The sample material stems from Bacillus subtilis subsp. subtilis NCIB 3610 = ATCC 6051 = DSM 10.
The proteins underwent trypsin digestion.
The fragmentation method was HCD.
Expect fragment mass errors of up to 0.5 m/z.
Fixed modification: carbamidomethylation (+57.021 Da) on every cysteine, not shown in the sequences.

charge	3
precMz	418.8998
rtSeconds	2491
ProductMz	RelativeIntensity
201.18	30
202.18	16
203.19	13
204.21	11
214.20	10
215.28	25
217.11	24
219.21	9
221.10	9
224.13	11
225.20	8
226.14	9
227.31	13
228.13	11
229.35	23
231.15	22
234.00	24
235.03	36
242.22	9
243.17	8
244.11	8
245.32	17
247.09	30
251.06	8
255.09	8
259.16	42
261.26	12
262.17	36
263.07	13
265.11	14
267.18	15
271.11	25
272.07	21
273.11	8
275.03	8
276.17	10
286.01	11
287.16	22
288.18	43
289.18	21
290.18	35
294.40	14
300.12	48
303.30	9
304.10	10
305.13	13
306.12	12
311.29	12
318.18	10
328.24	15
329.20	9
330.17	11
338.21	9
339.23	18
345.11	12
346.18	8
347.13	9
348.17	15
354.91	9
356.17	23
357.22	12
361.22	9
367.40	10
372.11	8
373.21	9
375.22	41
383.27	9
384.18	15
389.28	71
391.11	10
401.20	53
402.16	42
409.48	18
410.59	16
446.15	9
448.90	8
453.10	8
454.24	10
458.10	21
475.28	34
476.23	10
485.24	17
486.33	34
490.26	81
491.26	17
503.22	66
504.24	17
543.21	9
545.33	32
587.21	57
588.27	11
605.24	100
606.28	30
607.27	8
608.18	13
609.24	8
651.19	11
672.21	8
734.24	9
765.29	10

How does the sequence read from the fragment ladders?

Precursor m/z = 418.8998, charge = 3+, neutral mass = 1253.678 Da.

Beginning at water plus a proton (19.018), read the y ions from the C-terminus:
y2 288.18: +269.16 = perhaps L/I + R (order unknown)
y3 389.28: +101.10 = T
y4 490.26: +100.98 = T
y5 605.24: +114.98 = D
From the last y ion to the whole peptide (MH+): 649.44 = an unread stretch

The b series goes from the N-terminus, and its starting value is a proton (1.007):
b2 242.22: +241.21 = perhaps K/Q + L/I (order unknown)
b3 356.17: +113.95 = N
b4 503.22: +147.05 = F
b6 765.29: +262.07 = perhaps D + F, or D + M(+15.99), or M + M, or V + Y (order unknown)

Between the cleavages of b 503.22 and y 605.24, by the precursor mass: 147.23 = F

So far the sequence reads (241.21 Da)NFFDTT(269.16 Da), with masses in place of the unread parts.

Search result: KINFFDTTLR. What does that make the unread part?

KI accounts for the 241.21 gap (calc. 241.179).
LR accounts for the 269.16 gap (calc. 269.185).
Calculated mass 1253.677 Da; observed 1253.678 Da.

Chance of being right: 0.99
Fragment annotation:
- y5, 605.24
- y4, 490.26
- y3, 389.28
- b4, 503.22
- y2, 288.18
- y5 13C, 606.28
- b3, 356.17
- y4 13C, 491.26
- b4 13C, 504.24
- b4-H2O, 485.24
- b2-H2O, 224.13
- a2, 214.20
- b6, 765.29
- b2, 242.22
- y5^2, 303.30
- b3-H2O, 338.21
- b6^2, 383.27